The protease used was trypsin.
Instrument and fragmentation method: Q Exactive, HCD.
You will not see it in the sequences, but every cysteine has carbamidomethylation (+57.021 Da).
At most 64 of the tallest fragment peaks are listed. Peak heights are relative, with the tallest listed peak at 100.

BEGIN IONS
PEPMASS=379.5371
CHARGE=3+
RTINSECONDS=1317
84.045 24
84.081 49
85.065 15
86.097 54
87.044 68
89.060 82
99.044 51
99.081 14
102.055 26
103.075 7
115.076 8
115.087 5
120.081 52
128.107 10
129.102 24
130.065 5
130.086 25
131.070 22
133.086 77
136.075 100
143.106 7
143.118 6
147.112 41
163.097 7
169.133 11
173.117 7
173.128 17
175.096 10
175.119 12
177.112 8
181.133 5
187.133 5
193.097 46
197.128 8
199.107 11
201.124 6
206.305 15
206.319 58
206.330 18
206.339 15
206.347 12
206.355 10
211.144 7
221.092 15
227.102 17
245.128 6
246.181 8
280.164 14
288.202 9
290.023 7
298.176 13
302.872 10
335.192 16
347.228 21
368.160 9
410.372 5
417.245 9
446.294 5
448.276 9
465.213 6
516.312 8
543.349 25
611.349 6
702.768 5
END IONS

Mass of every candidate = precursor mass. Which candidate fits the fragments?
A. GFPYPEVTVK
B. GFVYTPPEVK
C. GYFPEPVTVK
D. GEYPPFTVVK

C
The number of matched b and y ions is 5 for A, 2 for B, 8 for C and 4 for D.

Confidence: confident, 99%
Assigned peaks: 84.045 (Imm-E-18), 84.081 (Imm-K-17), 102.055 (Imm-E), 120.081 (Imm-F), 129.102 (y1-18), 130.086 (y1-17), 136.075 (Imm-Y), 147.112 (y1), 193.097 (a2), 221.092 (b2), 246.181 (y2), 280.164 (internal PVT-18), 298.176 (internal PVT), 347.228 (y3), 368.160 (b3), 446.294 (y4), 465.213 (b4), 543.349 (y5)